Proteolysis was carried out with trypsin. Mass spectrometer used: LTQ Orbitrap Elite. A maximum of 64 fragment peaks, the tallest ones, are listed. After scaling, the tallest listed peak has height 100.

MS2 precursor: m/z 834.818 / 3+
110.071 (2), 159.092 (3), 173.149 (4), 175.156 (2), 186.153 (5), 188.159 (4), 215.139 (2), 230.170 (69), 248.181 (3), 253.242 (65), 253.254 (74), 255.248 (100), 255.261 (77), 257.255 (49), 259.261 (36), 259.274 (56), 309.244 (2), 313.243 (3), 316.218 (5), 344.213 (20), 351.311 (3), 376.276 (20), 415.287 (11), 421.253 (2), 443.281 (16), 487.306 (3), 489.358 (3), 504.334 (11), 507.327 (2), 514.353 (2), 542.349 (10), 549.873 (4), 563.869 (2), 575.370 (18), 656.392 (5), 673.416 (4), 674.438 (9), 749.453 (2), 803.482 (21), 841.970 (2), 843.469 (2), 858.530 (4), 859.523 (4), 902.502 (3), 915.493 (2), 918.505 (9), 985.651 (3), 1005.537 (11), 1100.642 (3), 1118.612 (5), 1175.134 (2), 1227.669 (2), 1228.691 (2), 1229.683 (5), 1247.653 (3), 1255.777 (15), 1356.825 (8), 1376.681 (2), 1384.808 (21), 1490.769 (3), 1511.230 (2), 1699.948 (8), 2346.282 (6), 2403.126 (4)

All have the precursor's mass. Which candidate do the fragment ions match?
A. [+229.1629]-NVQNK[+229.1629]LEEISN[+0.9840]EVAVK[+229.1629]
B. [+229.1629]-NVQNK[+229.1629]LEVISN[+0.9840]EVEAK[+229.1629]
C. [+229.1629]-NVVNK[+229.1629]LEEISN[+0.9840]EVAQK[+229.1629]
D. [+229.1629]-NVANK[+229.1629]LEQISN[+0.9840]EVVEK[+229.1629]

(C)

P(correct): 0.99
Marked peaks: 376.28 -> y1; 504.33 -> y2; 575.37 -> y3; 674.44 -> y4; 803.48 -> y5; 918.51 -> y6; 1005.54 -> y7; 1118.61 -> y8; 1247.65 -> y9; 344.21 -> b1; 443.28 -> b2; 542.35 -> b3; 656.39 -> b4; 507.33 -> b5++; 563.87 -> b6++; 1255.78 -> b7; 1384.81 -> b8; 749.45 -> b9++; 1699.95 -> b11; 487.31 -> y2-NH3; 841.97 -> b11-NH3++; 316.22 -> a1; 415.29 -> a2; 514.35 -> a3; 1356.83 -> a8; 230.17 -> tag ion